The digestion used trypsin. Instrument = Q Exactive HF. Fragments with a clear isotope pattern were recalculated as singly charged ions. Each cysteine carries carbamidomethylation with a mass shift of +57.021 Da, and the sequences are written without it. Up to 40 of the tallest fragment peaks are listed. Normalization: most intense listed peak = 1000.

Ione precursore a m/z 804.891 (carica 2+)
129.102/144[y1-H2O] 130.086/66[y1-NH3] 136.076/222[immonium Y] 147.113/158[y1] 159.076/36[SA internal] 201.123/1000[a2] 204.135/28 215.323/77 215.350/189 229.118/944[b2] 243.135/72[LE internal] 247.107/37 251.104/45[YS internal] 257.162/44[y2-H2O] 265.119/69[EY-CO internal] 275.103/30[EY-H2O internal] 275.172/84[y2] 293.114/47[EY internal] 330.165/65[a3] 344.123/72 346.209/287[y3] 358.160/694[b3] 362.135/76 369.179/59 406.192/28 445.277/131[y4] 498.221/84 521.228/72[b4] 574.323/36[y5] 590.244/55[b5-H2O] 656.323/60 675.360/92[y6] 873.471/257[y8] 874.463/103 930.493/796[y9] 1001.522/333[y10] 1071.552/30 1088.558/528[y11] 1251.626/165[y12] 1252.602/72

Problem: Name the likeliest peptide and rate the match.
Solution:
- DLEYSAGPTTEVAQK (prob. 0.99)

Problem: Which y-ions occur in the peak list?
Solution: y1, y2, y3, y4, y5, y6, y8, y9, y10, y11 and y12.

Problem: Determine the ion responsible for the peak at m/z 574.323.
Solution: The signal at m/z 574.323 is annotated y5: the last 5 residues (EVAQK), charge 1+.